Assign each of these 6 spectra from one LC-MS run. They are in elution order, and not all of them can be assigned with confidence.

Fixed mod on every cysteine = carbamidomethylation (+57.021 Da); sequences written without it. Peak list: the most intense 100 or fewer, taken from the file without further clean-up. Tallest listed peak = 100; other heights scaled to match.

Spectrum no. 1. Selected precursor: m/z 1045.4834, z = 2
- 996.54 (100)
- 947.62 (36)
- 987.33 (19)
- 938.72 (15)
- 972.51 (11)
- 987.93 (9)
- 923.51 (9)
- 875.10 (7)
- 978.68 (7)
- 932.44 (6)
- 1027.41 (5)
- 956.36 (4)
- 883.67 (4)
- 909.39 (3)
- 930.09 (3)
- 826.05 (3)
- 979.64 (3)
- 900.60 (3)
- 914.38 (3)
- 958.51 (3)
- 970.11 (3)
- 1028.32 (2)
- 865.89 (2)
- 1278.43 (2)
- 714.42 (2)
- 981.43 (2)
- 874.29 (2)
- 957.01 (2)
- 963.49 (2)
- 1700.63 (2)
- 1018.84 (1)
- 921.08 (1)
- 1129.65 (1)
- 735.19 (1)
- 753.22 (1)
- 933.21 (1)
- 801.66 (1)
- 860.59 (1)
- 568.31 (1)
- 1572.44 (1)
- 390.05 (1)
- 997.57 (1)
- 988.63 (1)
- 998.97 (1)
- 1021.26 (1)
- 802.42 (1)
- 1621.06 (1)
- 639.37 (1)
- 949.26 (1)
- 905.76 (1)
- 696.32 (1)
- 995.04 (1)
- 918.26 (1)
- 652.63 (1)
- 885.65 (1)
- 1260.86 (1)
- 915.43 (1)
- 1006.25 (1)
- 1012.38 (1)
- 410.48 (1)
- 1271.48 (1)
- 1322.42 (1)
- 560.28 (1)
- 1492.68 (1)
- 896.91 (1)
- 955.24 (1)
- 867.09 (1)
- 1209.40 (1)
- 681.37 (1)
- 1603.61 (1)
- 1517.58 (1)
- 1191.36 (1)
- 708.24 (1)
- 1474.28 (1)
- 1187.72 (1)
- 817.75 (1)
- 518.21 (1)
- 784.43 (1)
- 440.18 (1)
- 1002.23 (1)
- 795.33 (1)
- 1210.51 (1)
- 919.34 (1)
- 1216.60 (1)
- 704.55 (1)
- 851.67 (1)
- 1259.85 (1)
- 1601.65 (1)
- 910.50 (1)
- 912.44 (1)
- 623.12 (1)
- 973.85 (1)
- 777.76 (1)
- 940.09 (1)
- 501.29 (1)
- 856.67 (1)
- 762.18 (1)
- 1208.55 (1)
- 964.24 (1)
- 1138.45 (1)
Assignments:
440.18	b5-H3PO4
714.42	y6
826.05	y15-H3PO4(2+)
875.10	y15(2+)
909.39	y16-H3PO4(2+)
923.51	b17-H3PO4(2+)
958.51	y16(2+)
972.51	b17(2+)
996.54	parent-H3PO4(2+)
1278.43	b12-H3PO4
Ranked matches:
- SSS(+79.97)PVTELTARS(+79.97)PVKQDK, probability 40%
- SSS(+79.97)PVT(+79.97)ELTARSPVKQDK, probability 30%
- SSS(+79.97)PVTELT(+79.97)ARSPVKQDK, probability 10%
- something unlisted, probability 20%
The peaks do not settle the modification site.
Observed mass: 2088.952 Da

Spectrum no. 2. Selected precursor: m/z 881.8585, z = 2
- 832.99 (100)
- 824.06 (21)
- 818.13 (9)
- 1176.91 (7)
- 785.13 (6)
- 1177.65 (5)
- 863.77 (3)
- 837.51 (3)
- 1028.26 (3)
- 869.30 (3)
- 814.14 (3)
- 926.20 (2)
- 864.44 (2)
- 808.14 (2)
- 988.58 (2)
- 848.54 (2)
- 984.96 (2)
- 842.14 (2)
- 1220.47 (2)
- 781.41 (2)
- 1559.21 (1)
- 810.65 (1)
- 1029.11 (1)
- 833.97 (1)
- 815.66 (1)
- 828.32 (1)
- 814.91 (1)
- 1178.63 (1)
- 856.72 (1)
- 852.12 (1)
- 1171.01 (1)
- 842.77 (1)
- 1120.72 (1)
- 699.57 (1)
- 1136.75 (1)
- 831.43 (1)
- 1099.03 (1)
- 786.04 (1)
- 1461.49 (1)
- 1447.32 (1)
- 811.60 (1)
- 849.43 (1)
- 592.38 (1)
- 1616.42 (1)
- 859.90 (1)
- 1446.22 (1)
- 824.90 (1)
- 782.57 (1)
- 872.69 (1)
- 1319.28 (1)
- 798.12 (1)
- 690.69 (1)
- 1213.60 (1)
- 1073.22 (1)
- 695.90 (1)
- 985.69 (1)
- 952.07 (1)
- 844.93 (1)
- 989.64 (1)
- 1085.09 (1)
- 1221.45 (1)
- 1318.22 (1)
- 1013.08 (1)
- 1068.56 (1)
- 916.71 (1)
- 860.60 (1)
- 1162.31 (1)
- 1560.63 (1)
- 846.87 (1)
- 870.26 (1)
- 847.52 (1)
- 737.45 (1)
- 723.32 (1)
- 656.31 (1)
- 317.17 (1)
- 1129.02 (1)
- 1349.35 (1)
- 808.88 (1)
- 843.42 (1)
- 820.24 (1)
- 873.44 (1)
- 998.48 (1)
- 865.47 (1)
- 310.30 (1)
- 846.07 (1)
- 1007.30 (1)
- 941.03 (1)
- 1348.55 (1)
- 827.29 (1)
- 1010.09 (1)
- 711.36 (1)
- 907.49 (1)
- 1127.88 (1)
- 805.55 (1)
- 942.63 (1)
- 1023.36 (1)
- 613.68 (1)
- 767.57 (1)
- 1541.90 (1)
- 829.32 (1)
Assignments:
818.13	y14-NH3(2+)
832.99	parent-H3PO4(2+)
837.51	y7
926.20	b8
Ranked matches:
- (-17.03)-QS(+79.97)SSSRDDNMFQIGK, probability 30%
- (-17.03)-QSS(+79.97)SSRDDNMFQIGK, probability 25%
- (-17.03)-QSSS(+79.97)SRDDNMFQIGK, probability 20%
- (-17.03)-QSSSS(+79.97)RDDNMFQIGK, probability 15%
The peaks do not settle the modification site.
Observed mass: 1761.702 Da

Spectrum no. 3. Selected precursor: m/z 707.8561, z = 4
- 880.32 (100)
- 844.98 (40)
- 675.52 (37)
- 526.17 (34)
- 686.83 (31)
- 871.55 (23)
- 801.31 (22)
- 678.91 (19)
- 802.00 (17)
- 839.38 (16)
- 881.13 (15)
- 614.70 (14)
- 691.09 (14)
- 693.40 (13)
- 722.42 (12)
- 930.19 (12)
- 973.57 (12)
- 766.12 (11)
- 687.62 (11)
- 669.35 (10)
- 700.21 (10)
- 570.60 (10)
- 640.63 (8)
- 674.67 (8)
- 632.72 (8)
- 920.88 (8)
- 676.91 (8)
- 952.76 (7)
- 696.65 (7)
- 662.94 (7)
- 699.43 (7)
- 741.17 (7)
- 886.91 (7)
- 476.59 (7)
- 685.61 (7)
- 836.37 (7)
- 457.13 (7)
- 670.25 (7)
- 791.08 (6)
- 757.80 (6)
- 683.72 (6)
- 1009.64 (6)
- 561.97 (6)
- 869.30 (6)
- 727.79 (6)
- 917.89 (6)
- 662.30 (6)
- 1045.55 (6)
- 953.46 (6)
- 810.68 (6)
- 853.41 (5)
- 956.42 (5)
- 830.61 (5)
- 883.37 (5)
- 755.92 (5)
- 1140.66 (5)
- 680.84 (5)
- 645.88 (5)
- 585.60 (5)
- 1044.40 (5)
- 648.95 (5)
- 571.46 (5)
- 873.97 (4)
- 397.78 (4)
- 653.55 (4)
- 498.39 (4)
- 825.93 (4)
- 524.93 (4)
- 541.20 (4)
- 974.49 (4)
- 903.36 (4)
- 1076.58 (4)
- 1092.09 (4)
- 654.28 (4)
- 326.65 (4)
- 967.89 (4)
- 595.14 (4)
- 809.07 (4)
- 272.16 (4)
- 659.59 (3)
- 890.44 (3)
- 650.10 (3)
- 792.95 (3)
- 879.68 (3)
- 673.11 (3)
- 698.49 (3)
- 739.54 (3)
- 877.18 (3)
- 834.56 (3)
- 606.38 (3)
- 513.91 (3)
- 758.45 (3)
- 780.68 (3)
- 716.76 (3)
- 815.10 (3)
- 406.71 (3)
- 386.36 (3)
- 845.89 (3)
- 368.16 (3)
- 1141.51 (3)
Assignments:
614.70	b16(2+) or y19-H2O(3+)
678.91	y13(2+)
693.40	b18(2+)
722.42	y14(2+)
766.12	y15(2+)
801.31	y16(2+)
844.98	y17(2+)
871.55	y18-H2O(2+)
880.32	y18(2+)
883.37	b12
930.19	y19(2+)
953.46	y8
973.57	y20(2+)
1140.66	b15
1141.51	b15 13C
Ranked matches:
- ATAAAAAAAAAASVASASSSSTAGS(+79.97)PTVLTKK, probability 60%
- ATAAAAAAAAAASVASASSSSTAGSPTVLT(+79.97)KK, probability 10%
- ATAAAAAAAAAASVASASSSSTAGSPT(+79.97)VLTKK, probability 5%
- ATAAAAAAAAAASVASASSS(+79.97)STAGSPTVLTKK, probability 5%
- something unlisted, probability 20%
The peaks do not settle the modification site.
Observed mass: 2827.395 Da

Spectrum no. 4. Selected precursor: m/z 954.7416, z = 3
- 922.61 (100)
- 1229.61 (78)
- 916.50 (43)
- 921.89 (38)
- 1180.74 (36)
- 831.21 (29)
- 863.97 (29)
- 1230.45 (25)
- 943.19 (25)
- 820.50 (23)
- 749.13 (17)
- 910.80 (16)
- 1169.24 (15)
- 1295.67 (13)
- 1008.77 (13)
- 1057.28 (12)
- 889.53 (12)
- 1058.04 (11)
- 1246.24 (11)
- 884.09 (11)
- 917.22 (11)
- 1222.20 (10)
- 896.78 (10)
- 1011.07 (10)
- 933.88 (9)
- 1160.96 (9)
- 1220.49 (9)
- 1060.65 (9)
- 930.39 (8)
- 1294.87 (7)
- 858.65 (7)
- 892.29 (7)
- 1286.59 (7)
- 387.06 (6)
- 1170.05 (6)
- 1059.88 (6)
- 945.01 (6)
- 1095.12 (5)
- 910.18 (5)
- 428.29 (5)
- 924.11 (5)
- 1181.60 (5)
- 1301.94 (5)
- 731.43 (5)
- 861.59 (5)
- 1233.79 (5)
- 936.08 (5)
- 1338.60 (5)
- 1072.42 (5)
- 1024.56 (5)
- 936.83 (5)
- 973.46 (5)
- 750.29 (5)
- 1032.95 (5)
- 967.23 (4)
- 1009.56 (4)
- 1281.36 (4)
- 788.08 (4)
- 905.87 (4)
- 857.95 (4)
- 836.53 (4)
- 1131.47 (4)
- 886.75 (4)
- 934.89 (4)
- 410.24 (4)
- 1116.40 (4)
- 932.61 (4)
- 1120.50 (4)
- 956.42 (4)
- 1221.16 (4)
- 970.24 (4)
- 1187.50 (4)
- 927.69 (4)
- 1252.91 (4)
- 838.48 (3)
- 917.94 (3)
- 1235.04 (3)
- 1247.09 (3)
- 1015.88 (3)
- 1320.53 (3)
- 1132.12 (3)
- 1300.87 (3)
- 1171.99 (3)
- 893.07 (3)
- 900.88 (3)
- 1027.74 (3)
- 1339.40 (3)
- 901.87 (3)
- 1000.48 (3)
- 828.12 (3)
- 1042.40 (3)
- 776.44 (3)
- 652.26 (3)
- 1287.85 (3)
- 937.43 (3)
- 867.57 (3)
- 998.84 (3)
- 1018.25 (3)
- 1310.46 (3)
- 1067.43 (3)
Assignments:
428.29	y4
652.26	y6
749.13	y7
750.29	y7 13C
863.97	y22(3+)
910.80	y15(2+) or y16-H3PO4(2+)
916.50	a8
921.89	parent-H3PO4(3+)
1008.77	b17-H3PO4(2+)
1011.07	y18-H3PO4(2+)
1057.28	b18-H3PO4(2+) or b17(2+)
1169.24	b20-H3PO4(2+)
1180.74	y21-H3PO4(2+) or y20(2+)
1220.49	y21-H2O(2+)
1229.61	y21(2+)
1246.24	y22-H3PO4(2+)
Ranked matches:
- WSMPELAEVEENKKM(+15.99)S(+79.97)QPGS(+79.97)PSPK, probability 80%
- WSMPELAEVEENKKM(+15.99)S(+79.97)QPGSPS(+79.97)PK, probability 20%
The peaks do not settle the modification site.
Observed mass: 2861.203 Da

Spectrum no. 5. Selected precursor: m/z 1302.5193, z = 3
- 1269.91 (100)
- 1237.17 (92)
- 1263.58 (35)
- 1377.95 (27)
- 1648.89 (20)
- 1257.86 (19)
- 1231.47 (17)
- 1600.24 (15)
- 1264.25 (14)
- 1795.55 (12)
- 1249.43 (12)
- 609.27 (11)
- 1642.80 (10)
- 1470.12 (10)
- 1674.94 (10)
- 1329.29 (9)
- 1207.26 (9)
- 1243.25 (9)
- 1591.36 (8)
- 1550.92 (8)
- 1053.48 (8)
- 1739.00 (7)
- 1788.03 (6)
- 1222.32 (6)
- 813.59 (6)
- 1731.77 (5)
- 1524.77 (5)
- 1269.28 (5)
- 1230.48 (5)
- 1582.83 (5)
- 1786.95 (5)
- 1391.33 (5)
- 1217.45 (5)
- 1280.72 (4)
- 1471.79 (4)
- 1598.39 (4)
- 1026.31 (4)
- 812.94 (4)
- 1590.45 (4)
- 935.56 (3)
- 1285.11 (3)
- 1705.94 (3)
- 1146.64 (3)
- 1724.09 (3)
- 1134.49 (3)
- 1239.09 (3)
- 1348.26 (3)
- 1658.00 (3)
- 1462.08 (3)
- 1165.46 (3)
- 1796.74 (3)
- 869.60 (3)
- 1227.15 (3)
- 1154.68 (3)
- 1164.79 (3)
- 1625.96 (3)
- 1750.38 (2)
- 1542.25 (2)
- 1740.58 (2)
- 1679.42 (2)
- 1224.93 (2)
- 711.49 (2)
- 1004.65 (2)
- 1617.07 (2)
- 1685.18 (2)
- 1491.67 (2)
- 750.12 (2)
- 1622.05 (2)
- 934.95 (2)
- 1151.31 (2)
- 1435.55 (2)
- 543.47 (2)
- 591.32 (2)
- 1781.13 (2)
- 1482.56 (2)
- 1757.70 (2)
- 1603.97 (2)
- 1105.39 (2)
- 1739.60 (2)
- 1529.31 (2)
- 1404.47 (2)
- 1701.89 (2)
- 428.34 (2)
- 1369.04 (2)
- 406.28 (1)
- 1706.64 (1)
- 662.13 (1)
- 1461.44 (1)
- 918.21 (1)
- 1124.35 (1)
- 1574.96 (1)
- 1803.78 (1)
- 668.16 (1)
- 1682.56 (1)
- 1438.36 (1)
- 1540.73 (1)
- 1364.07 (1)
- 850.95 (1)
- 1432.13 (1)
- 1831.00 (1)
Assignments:
609.27	b5
812.94	y13(2+)
1053.48	b9-H3PO4
1154.68	y19(2+)
1269.91	parent-H3PO4(3+)
1280.72	b22-H3PO4(2+)
1285.11	y21(2+)
1329.29	y23-H3PO4(2+) or b22(2+)
1377.95	y23(2+)
1470.12	y25-H3PO4(2+)
1598.39	b13
1600.24	y27-H3PO4(2+)
1642.80	b27(2+)
1648.89	y27(2+)
1674.94	b28-H3PO4(2+)
1724.09	b28(2+)
1731.77	b29-H3PO4(2+)
1795.55	b15-H2O or b30-H3PO4(2+)
Ranked matches:
- SKDYDPYS(+79.97)DGETCSQGS(+79.97)EDNFDKELQQYIQAK, probability 50%
- SKDYDPYS(+79.97)DGETCS(+79.97)QGSEDNFDKELQQYIQAK, probability 35%
- SKDYDPY(+79.97)SDGETCSQGS(+79.97)EDNFDKELQQYIQAK, probability 5%
The peaks do not settle the modification site.
Observed mass: 3904.536 Da

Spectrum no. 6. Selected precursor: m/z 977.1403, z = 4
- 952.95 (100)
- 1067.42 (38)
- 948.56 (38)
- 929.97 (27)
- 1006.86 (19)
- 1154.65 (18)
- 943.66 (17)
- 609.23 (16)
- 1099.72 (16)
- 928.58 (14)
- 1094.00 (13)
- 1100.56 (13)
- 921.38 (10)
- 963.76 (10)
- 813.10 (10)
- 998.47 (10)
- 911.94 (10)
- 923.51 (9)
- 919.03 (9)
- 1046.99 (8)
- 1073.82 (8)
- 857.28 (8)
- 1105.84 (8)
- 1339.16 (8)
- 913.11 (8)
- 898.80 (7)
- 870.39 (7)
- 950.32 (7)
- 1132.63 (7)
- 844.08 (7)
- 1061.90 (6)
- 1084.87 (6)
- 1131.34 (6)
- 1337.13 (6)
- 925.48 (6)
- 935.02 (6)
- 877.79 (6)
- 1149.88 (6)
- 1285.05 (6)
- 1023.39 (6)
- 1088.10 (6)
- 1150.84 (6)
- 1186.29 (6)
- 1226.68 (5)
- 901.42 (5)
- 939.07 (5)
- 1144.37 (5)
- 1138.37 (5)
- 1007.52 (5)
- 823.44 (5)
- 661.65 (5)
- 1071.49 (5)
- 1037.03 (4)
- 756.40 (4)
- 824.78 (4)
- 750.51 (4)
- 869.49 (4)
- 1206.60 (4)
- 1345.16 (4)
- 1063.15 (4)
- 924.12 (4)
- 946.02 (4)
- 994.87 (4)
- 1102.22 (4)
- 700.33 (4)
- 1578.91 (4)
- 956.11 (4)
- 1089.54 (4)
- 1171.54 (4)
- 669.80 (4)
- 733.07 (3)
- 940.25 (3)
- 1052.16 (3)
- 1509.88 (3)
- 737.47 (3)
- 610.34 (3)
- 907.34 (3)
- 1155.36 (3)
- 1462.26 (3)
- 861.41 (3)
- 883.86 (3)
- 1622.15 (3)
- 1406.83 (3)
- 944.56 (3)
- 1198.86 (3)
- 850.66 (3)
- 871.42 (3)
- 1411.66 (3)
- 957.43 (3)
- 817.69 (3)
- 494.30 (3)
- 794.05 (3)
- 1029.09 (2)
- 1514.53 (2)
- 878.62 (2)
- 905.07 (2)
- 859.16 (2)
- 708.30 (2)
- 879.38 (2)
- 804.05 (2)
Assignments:
494.30	b4
609.23	b5
610.34	b5 13C
750.51	y6
813.10	y13(2+)
869.49	b7
919.03	y23(3+)
952.95	parent-H3PO4(4+)
998.47	y17-H3PO4(2+)
1046.99	y17(2+)
1067.42	y26(3+) or y27-H3PO4(3+)
1094.00	y27-H2O(3+)
1154.65	y19(2+)
Ranked matches:
- SKDYDPYS(+79.97)DGETCSQGS(+79.97)EDNFDKELQQYIQAK, probability 40%
- SKDYDPYSDGET(+79.97)CSQGS(+79.97)EDNFDKELQQYIQAK, probability 20%
- SKDYDPYSDGETCS(+79.97)QGS(+79.97)EDNFDKELQQYIQAK, probability 10%
- SKDYDPYS(+79.97)DGETCS(+79.97)QGSEDNFDKELQQYIQAK, probability 10%
- something unlisted, probability 20%
The peaks do not settle the modification site.
Observed mass: 3904.532 Da

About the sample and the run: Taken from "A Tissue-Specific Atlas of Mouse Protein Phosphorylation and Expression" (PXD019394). Organism of origin: Mus musculus. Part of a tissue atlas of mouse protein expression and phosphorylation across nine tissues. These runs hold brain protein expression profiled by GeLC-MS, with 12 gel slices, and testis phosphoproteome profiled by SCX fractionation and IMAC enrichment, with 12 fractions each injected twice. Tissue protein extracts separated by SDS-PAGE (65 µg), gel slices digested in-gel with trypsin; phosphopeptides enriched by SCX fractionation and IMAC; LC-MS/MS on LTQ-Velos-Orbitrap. Experimental condition: run type: fraction series; material: testis; extract: phosphopeptides, SCX-IMAC enrichment; fraction: 8. Enzymatic digestion was performed using trypsin. The peptide ions were fragmented by CID. Low-resolution MS/MS; allow 0.5 m/z on fragment masses.